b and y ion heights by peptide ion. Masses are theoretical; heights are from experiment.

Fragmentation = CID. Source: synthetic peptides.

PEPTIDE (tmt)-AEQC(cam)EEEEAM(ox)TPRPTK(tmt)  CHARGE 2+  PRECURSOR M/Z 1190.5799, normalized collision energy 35
376.276 7 y1
430.250 12 b2
558.308 20 b3
574.376 35 y3
718.339 17 b4
730.477 4 y4
767.393 3 y11++
827.530 100 y5
847.382 31 b5
903.895 9 b13++
911.929 18 y13++
928.578 66 y6
952.422 4 b14++
975.959 6 y14++
976.424 78 b6
1002.946 13 b15++
1075.613 14 y7
1105.467 75 b7
1146.650 61 y8
1234.510 89 b8
1275.693 39 y9
1305.547 47 b9
1404.735 21 y10
1452.582 19 b10
1533.778 14 y11
1553.630 17 b11
1806.784 19 b13
1822.851 7 y13
1950.910 3 y14

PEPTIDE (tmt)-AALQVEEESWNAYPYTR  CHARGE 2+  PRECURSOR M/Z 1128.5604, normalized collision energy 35
372.244 16 b2
485.328 19 b3
536.283 47 y4
613.387 44 b4
699.346 21 y5
712.456 26 b5
770.383 14 y6
772.836 2 y12++
822.370 2 y13++
841.498 28 b6
884.426 100 y7
886.400 2 y14++
942.942 35 y15++
970.541 23 b7
1070.505 21 y8
1099.583 42 b8
1157.537 44 y9
1186.615 14 b9
1286.580 30 y10
1372.695 53 b10
1415.623 30 y11
1486.738 14 b11
1544.665 40 y12
1557.775 35 b12
1643.734 33 y13
1720.838 53 b13
1771.792 14 y14
1884.876 19 y15
1955.913 19 y16

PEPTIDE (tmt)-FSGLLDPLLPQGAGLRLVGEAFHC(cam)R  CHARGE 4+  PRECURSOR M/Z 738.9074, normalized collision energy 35
634.376 31 b4
747.460 19 b5
862.487 100 b6
876.378 12 y7
940.999 25 y17++
997.541 12 y18++
1046.068 50 y19++
1072.624 44 b8
1103.581 12 y20++
1185.708 44 b9

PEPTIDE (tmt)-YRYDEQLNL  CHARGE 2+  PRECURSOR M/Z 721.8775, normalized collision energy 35
246.145 1 y2
414.216 19 b4++
478.737 7 b5++
487.287 1 y4
542.767 11 b6++
549.335 1 b2
599.309 15 b7++
616.330 1 y5
656.330 100 b8++
827.425 17 b4
956.468 4 b5
1050.521 1 y8
1084.526 5 b6
1197.610 7 b7

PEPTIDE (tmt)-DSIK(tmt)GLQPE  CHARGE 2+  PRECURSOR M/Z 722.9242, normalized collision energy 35
245.113 3 y2
345.197 3 b1
432.229 1 b2
451.789 3 b4++
480.300 3 b5++
536.842 16 b6++
545.313 5 b3
600.871 100 b7++
649.398 2 b8++
900.535 2 y6
902.571 2 b4
959.593 1 b5
1072.677 5 b6
1100.651 4 y8
1200.735 7 b7

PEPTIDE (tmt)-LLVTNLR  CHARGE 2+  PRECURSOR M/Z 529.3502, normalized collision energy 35
175.119 25 y1
288.203 5 y2
343.254 56 b1
402.246 5 y3
456.338 58 b2
503.294 24 y4
555.407 67 b3
602.362 38 y5
656.454 30 b4
715.446 100 y6
770.497 72 b5
883.581 43 b6

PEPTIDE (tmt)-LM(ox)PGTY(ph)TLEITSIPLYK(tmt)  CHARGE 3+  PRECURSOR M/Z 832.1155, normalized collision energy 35
343.254 2 b1
375.242 2 y4++
376.276 14 y1
475.300 1 y6++
490.290 5 b2
539.339 4 y2
587.342 4 b3
644.364 2 b4
652.423 2 y3
703.429 3 y10++
745.412 5 b5
749.476 100 y4
753.953 4 y11++
862.560 5 y5
875.468 1 y12++
949.592 4 y6
954.502 1 y14++
988.441 1 b6
1003.028 2 y15++
1050.640 2 y7
1076.546 6 y16++
1089.489 1 b7
1202.573 1 b8
1331.616 4 b9
1506.898 2 y11

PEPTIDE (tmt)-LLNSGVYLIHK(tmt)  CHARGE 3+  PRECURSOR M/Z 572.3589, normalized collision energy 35
188.642 1 y1++
257.171 31 y2++
313.713 16 y3++
343.254 4 b1
370.255 9 y4++
376.276 51 y1
451.787 13 y5++
456.338 4 b2
501.321 3 y6++
513.335 100 y2
529.832 8 y7++
626.419 33 y3
630.369 3 y9++
657.413 3 b4
670.400 24 b10++
686.911 5 y10++
714.435 15 b5
739.503 8 y4
813.503 53 b6
902.566 4 y5
976.567 31 b7
1089.651 20 b8
1202.735 13 b9

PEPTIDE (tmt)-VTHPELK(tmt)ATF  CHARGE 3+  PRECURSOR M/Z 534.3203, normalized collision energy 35
267.134 2 y2
284.176 4 b3++
329.239 4 b1
397.224 37 b5++
430.286 11 b2
453.766 12 b6++
517.808 99 y7++
567.345 100 b3
632.395 3 b7++
667.913 3 b8++
695.429 14 y4
718.437 2 b9++
808.513 21 y5
937.556 3 y6
1034.608 4 y7

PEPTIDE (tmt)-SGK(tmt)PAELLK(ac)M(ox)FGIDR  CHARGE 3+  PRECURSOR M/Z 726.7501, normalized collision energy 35
230.629 16 y4++
290.146 2 y2
304.164 2 y5++
317.202 2 b1
366.244 26 b3++
377.681 6 y6++
403.230 3 y3
414.771 3 b4++
450.289 18 b5++
460.251 9 y4
462.734 4 y7++
514.811 96 b6++
519.276 1 y8++
571.353 58 b7++
575.818 2 y9++
607.320 21 y5
627.895 83 b8++
640.339 6 y10++
675.858 4 y11++
712.948 82 b9++
731.482 8 b3
754.355 54 y6
786.465 30 b10++
828.534 16 b4
859.999 34 b11++
888.510 24 b12++
899.571 11 b5
903.013 7 y13++
924.461 21 y7
931.524 12 y14++
945.052 13 b13++
1002.566 100 b14++
1028.614 6 b6
1037.545 11 y8
1141.698 5 b7
1150.629 12 y9
1254.782 8 b8
1279.672 4 y10
1350.709 1 y11
1424.888 5 b9
1447.761 6 y12

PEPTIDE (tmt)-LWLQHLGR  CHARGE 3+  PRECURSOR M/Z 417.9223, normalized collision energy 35
173.116 1 y3++
175.119 7 y1
232.140 21 y2
241.645 37 y4++
305.675 4 y5++
343.254 9 b1
345.224 53 y3
362.217 6 y6++
454.271 38 b5++
455.256 10 y7++
482.283 100 y4
510.813 12 b6++
529.334 40 b2
539.324 4 b7++
610.342 16 y5
642.418 45 b3
723.426 2 y6
770.476 35 b4
907.535 1 b5

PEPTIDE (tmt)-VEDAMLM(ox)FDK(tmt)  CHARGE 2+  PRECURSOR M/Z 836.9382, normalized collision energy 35
329.239 8 b1
376.276 78 y1
458.281 13 b2
491.303 7 y2
573.308 100 b3
638.371 13 y3
644.345 10 b4
775.386 20 b5
785.406 11 y4
888.470 22 b6
898.491 10 y5
1029.531 6 y6
1035.505 11 b7
1100.568 49 y7
1182.574 4 b8
1215.595 9 y8
1297.601 60 b9
1344.638 12 y9

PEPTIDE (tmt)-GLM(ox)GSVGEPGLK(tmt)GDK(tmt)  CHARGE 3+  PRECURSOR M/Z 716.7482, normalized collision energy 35
287.192 2 b1
376.276 21 y1
400.276 3 b2
453.295 4 y4++
491.303 1 y2
509.837 3 y5++
547.311 2 b3
548.324 6 y3
586.874 100 y7++
679.906 7 y9++
691.365 2 b5
729.440 2 y10++
772.956 2 y11++
790.433 2 b6
800.960 3 b12++
801.467 12 y12++
829.471 1 b13++
847.455 2 b7
874.984 2 y13++
886.984 29 b14++
905.582 2 y4
931.526 1 y14++
976.497 18 b8
1018.666 1 y5
1172.740 3 y7

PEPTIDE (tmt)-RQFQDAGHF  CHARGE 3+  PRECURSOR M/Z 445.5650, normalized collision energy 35
166.086 14 y1
257.669 2 b2++
303.145 7 y2
331.203 2 b3++
360.167 2 y3
386.271 4 b1
395.232 4 b4++
431.204 16 y4
452.746 56 b5++
488.264 7 b6++
516.775 100 b7++
546.231 4 y5
585.304 68 b8++
1032.542 2 b7